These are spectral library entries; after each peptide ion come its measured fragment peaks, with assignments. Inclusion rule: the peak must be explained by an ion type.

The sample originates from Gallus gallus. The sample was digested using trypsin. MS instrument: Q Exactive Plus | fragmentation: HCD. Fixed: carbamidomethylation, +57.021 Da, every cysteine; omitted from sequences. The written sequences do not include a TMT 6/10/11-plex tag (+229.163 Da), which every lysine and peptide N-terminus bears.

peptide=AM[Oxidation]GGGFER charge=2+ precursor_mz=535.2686
102.055 -> 20 "imm(E)"
112.087 -> 22 "imm(R-NH3)"
120.081 -> 94 "imm(F)"
158.092 -> 38 "y1-NH3"
175.119 -> 168 "y1"
230.169 -> 95 "intact tag"
273.211 -> 43 "a1"
287.135 -> 29 "y2-NH3"
301.207 -> 31 "b1"
434.202 -> 11 "y3-NH3"
503.269 -> 999 "precursor-CH4SO^2"
555.309 -> 61 "b5-CH4SO"
565.273 -> 14 "y5"
619.306 -> 23 "b5"
622.295 -> 51 "y6"
702.373 -> 48 "b6-CH4SO"
705.327 -> 39 "y7-CH4SO"
766.375 -> 11 "b6"
895.421 -> 13 "b7"
ID confidence: 99%